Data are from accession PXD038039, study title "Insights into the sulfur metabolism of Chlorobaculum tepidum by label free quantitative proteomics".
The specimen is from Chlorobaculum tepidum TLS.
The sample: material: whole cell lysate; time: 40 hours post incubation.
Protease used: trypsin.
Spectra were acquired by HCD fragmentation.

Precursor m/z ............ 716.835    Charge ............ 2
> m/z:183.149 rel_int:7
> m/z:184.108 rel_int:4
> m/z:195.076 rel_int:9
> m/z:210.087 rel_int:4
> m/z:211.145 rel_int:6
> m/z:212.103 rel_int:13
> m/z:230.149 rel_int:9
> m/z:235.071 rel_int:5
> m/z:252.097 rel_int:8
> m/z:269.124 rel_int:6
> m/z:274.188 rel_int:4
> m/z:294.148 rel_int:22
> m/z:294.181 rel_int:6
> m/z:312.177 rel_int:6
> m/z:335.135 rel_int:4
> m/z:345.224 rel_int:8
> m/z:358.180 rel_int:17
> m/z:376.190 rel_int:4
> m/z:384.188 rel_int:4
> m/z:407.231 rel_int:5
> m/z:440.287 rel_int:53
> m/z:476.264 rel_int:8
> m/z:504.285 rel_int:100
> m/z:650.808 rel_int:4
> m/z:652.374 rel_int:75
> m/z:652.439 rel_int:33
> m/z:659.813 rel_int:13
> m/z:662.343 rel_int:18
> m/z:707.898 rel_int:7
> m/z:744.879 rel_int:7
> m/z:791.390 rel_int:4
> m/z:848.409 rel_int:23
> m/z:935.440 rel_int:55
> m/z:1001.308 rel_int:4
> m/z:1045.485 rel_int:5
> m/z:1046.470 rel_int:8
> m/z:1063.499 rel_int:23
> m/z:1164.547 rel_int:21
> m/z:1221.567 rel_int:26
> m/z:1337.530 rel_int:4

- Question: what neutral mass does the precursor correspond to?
  The m/z less the proton mass (1.00728), all multiplied by 2, is 1431.655 Da.

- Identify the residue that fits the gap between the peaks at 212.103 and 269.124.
  The distance between the peaks is 57.021, which fits the residue mass of glycine (G), 57.021.

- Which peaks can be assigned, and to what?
  a2 184.108; b2-NH3 195.076; b2 212.103; b3-NH3 252.097; b3 269.124; y2 274.188; y3 345.224; int PGTQ 384.188; y4 476.264; y12-H2O(2+) 650.808; y12(2+) 659.813; y5 662.343; y6 791.390; y7 848.409; y8 935.440; y9-H2O 1045.485; y9-NH3 1046.470; y9 1063.499; y10 1164.547; y11 1221.567

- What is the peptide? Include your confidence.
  {"NPGTQSGEWMAVR": 0.99}

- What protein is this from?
  4-hydroxy-3-methylbut-2-enyl diphosphate reductase (ispH, Q8KFN9), residues 193 to 205.

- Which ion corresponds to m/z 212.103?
  What appears at m/z 212.103 is b2, namely the first 2 residues (NP), charge 1+.

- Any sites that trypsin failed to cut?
  No, none.

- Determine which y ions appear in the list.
  y2, y3, y4, y5, y6, y7, y8, y9, y10, y11 and y12.